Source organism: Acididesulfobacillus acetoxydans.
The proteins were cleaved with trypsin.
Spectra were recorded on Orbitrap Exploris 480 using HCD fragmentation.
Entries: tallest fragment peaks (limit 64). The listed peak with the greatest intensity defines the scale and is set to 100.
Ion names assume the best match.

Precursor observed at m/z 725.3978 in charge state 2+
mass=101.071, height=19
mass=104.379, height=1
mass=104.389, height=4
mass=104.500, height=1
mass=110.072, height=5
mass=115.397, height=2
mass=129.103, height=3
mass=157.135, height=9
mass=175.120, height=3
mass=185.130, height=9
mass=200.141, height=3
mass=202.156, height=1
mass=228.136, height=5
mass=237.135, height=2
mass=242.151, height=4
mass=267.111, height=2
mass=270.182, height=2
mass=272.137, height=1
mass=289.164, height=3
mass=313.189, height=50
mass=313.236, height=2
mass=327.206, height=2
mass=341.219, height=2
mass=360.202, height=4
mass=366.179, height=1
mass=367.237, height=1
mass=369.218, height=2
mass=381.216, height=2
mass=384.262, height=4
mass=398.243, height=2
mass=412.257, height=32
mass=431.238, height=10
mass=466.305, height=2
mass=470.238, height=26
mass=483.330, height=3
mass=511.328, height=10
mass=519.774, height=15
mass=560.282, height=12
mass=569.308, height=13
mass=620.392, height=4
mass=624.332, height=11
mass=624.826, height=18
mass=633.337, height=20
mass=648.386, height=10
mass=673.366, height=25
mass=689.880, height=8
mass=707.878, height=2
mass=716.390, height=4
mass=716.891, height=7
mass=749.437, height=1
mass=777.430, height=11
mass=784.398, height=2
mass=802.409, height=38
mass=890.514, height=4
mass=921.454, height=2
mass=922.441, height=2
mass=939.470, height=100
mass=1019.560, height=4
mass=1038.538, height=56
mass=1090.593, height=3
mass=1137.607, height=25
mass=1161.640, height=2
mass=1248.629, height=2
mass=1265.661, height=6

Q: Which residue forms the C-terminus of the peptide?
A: Arginine, symbol R.

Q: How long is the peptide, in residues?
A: 14 residues in total.

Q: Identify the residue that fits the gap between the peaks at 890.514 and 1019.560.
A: Observed difference: 129.046. Matching residue: glutamate (E). Residue mass: 129.043.

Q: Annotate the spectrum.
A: y1 at 175.120, y3 at 289.164, y4 at 360.202, y5 at 431.238, y6 at 560.282, y7 at 673.366, y8 at 802.409, y9 at 939.470, y9^2 at 470.238, y10 at 1038.538, y10^2 at 519.774, y11 at 1137.607, y11^2 at 569.308, y12 at 1265.661, y12^2 at 633.337, y13^2 at 689.880, b2 at 185.130, b3 at 313.189, b4 at 412.257, b5 at 511.328, b6 at 648.386, b7 at 777.430, b8 at 890.514, b9 at 1019.560, b10 at 1090.593, b11 at 1161.640, y3-17 at 272.137, y8-18 at 784.398, y9-18 at 921.454, y9-17 at 922.441, y12-17 at 1248.629, y12-18^2 at 624.332, y12-17^2 at 624.826, a2 at 157.135, a4 at 384.262, a5 at 483.330, a6 at 620.392, a7 at 749.437, prec-18^2 at 716.390, prec-17^2 at 716.891, int(QV-28) at 200.141, int(QV) at 228.136, int(VH) at 237.135, int(LQ) at 242.151, int(HE) at 267.111, int(QVV) at 327.206, int(LQV) at 341.219, int(VHE) at 366.179, imm(Q) at 101.071, imm(H) at 110.072

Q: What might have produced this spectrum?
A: ALQVVHEIEAAGGR
How sure: confident
Close rivals: none

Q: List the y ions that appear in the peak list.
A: y1, y3, y4, y5, y6, y7, y8, y9, y10, y11, y12 and y13.

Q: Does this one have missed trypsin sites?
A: No missed sites.